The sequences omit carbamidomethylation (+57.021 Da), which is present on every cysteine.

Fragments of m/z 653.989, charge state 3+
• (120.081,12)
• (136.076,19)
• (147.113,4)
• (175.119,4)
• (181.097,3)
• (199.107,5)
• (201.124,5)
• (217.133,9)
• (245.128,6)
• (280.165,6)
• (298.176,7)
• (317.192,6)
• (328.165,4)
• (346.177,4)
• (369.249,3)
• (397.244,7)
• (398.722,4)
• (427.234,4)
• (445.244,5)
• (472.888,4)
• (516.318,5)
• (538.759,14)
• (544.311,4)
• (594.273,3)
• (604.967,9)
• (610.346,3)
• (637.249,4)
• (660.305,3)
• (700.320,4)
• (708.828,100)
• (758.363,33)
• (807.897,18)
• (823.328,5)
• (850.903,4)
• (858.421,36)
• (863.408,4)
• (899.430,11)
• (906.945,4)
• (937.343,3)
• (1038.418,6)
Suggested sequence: FPTVVPAGDFEPDRDAAR
Confidence: firm
Matched intensity: 81% | Bonds covered: 9 of 17 | Source protein: Annexin (ANXA2, A0A8D3EEC5) | Residues: 22-39 | Protein's organism: Scophthalmus maximus | Neutral mass: 1958.945 Da
What each peak is: 175.119 [y1 +R], 317.192 [y3 +AA], 538.759 [y9++], 660.305 [y12++ +AGD], 708.828 [y13++ +P], 758.363 [y14++ +V], 807.897 [y15++ +V], 858.421 [y16++ +T], 906.945 [y17++ +P], 604.967 [y17+++], 245.128 [b2 +FP], 346.177 [b3 +T], 445.244 [b4 +V], 544.311 [b5 +V], 700.320 [y13-NH3++], 328.165 [b3-H2O], 427.234 [b4-H2O], 217.133 [a2], 516.318 [a5], 181.097 [internal PT-H2O], 199.107 [internal PT], 201.124 [internal TV], 280.165 [internal PTV-H2O], 298.176 [internal PTV], 397.244 [internal PTVV], 120.081 [immonium F]

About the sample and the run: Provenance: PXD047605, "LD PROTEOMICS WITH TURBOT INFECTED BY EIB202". The sample was obtained from Scophthalmus maximus. The sample: material: liver lipid droplets; time: 48 hours post-injection; treatment: PBS injection (control). Digestion was done with trypsin. The instrument in this experiment was Q Exactive HF; ions were fragmented by HCD.